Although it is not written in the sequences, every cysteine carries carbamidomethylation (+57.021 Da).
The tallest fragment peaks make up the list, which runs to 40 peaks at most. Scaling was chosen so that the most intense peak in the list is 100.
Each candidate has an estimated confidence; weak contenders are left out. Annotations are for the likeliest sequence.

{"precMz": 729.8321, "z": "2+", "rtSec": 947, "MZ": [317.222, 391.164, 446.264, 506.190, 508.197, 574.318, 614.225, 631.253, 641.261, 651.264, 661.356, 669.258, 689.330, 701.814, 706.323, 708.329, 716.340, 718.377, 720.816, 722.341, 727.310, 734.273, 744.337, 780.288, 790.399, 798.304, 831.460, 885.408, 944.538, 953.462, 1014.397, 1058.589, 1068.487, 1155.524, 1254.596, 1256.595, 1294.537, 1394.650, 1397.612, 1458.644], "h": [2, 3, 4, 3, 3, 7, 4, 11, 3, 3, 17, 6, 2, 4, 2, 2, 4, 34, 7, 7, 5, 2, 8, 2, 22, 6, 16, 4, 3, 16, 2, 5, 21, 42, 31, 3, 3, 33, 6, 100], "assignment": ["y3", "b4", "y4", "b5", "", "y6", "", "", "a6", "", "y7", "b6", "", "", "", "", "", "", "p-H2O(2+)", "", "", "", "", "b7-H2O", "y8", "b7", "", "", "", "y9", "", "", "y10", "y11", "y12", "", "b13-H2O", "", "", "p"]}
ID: GM[+15.9949]VSDYESGAEGLK
Assignment confidence: very strong, 99%
Modifications: oxidation on M2; Formula: C60H95N15O25S; Error: +10.4 ppm; Explained intensity: 64%; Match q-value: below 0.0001; Measured neutral mass: 1457.650 Da; Residues whose order the peaks leave open: G1-M2, G9-A10, G12-K14

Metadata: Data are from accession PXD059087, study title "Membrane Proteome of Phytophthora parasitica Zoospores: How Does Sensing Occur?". The biological source of the sample is Phytophthora nicotianae. Recorded for this sample: material: zoospore flagella membrane fraction; time: zoospore stage; medium: V8 liquid medium, then 2% water agar for 7 days, zoospores released in water; extract: membrane-enriched (Mem-PER), SDS-PAGE gel band in-gel tryptic digest. Proteolytic enzyme: trypsin. Acquisition instrument: timsTOF Pro.